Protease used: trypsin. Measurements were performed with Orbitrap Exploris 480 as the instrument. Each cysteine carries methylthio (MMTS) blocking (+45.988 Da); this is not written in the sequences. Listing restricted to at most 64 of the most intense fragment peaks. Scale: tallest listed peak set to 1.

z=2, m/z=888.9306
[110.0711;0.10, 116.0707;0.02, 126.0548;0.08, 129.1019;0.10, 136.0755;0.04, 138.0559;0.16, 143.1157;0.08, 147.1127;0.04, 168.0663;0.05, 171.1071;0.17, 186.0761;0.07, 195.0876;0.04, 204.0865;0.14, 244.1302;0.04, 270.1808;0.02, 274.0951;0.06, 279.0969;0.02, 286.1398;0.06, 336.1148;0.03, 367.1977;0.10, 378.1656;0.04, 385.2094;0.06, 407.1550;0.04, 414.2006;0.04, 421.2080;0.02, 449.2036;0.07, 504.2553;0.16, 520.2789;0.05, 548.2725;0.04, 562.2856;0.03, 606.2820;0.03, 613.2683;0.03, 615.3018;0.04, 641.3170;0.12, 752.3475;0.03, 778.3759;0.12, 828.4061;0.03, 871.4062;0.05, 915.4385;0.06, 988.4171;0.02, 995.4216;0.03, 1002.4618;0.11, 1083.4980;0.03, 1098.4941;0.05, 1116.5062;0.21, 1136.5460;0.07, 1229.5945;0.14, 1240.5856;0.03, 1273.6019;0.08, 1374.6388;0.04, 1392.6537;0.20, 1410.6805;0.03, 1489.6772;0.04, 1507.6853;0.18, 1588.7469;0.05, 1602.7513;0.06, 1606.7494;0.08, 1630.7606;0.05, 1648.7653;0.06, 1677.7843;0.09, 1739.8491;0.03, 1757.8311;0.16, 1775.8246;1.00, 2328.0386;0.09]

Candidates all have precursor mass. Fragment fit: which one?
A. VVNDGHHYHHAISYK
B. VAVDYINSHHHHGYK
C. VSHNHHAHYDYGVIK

Answer: B
For the b and y ions, the match counts are 3 for A, 21 for B and 4 for C.

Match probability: 99%
Assigned peaks:
| m/z | ion |
|---|---|
| 1116.5062 | y9 |
| 1392.6537 | y11 |
| 1507.6853 | y12 |
| 504.2553 | y4 |
| 1229.5945 | y10 |
| 778.3759 | y6 |
| 641.3170 | y5 |
| 1002.4618 | y8 |
| 110.0711 | Imm-H |
| 367.1977 | y3 |
| 129.1019 | y1-H2O |
| 1677.7843 | y14 |
| 1606.7494 | y13 |
| 143.1157 | a2 |
| 1273.6019 | b11 |
| 1136.5460 | b10 |
| 449.2036 | int(AVDY) |
| 385.2094 | b4 |
| 286.1398 | int(AVD) |
| 1602.7513 | a14 |
| 915.4385 | y7 |
| 1588.7469 | y13-H2O |
| 1630.7606 | b14 |
| 1098.4941 | y9-H2O |
| 520.2789 | a5 |
| 1374.6388 | y11-H2O |
| 136.0755 | Imm-Y |
| 378.1656 | int(VDY) |
| 147.1127 | y1 |
| 615.3018 | y10 2+ |
| 1489.6772 | y12-H2O |
| 195.0876 | int(HG) |
| 548.2725 | b5 |
| 1410.6805 | b12 |
| 279.0969 | int(DY) |
| 270.1808 | b3 |